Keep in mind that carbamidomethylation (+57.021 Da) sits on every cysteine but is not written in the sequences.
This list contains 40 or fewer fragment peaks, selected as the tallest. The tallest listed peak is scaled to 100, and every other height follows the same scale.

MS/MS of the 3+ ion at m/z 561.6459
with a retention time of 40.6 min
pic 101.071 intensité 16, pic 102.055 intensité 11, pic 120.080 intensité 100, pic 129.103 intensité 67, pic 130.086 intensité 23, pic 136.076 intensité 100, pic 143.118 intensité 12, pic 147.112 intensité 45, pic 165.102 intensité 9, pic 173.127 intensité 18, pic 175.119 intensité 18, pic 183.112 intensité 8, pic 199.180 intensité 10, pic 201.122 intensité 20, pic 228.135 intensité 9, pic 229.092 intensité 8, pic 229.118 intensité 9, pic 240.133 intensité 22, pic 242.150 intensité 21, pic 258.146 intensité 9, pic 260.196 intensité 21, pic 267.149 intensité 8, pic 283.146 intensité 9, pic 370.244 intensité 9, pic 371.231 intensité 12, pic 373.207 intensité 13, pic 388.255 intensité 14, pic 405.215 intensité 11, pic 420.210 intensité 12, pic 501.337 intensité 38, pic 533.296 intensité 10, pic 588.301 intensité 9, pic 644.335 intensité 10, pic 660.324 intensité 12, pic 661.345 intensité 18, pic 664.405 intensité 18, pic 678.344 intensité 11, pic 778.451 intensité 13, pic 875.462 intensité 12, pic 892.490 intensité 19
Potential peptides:
#1 EKGIYSLNNYLQIK (99%)
Elemental formula: C77H123N19O23
Theoretical neutral mass: 1681.9039 Da
Cleavages seen: 9 of 13
Order not fixed by the main ion series: E1-K2, G3-S6
Peak annotations:
101.07: imm Q
102.06: a1
129.10: y1-H2O
130.09: y1-NH3
136.08: imm Y
147.11: y1
173.13: SL-CO internal
183.11: SL-H2O internal
201.12: SL internal
228.14: LN internal
229.09: NN internal
240.13: b2-H2O
242.15: LQ internal
258.15: b2
260.20: y2
370.24: y3-H2O
371.23: y3-NH3
388.26: y3
405.22: YLQ internal
501.34: y4
660.32: b6-H2O
664.41: y5
678.34: b6
778.45: y6
875.46: y7-NH3
892.49: y7

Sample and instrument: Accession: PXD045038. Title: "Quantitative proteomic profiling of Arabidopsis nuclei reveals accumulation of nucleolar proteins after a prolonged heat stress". Sample organism: Arabidopsis thaliana. Conditions of this sample: strain: Col-0; material: seedling nuclei; time: 15-day-old seedlings; medium: MS medium with 1% sucrose; extract: nuclear protein extract. Digestion of the proteins employed trypsin. Recorded on Q Exactive Plus.